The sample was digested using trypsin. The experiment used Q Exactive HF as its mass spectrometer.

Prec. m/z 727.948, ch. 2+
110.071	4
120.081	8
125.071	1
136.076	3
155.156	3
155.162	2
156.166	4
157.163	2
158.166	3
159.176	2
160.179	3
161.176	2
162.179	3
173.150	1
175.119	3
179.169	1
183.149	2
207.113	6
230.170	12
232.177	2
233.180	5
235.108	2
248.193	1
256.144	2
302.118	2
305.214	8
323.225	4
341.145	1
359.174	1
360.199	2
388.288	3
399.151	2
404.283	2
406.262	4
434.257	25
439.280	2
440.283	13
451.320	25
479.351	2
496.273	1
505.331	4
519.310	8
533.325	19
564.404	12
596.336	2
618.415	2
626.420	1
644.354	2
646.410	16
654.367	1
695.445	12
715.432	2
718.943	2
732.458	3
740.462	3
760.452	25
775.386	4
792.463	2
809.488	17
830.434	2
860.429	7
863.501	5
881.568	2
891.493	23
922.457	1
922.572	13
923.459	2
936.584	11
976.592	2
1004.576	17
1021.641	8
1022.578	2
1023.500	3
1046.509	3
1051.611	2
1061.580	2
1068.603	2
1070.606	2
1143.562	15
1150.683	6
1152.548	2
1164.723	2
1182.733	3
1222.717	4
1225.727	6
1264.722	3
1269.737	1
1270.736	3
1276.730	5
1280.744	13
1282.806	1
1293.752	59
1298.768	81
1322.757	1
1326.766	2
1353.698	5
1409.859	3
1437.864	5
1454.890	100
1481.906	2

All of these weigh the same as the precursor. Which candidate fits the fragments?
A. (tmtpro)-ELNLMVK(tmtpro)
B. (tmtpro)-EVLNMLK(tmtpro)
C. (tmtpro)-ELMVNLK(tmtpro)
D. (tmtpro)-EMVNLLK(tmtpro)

Candidate B, (tmtpro)-EVLNMLK(tmtpro). The b and y ions that match come to 4 for A, 12 for B, 6 for C and 6 for D.

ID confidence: very high
Fragment assignments:
| m/z | ion |
|---|---|
| 1454.890 | parent |
| 434.257 | b1 |
| 451.320 | y1 |
| 760.452 | b4 |
| 891.493 | b5 |
| 533.325 | b2 |
| 1004.576 | b6 |
| 809.488 | y4 |
| 646.410 | b3 |
| 922.572 | y5 |
| 564.404 | y2 |
| 695.445 | y3 |
| 1021.641 | y6 |
| 305.214 | whole tag |
| 863.501 | a5 |
| 406.262 | a1 |
| 505.331 | a2 |
| 732.458 | a4 |
| 618.415 | a3 |
| 792.463 | y4-NH3 |
| 718.943 | parent-H2O++ |
| 359.174 | internal LNM |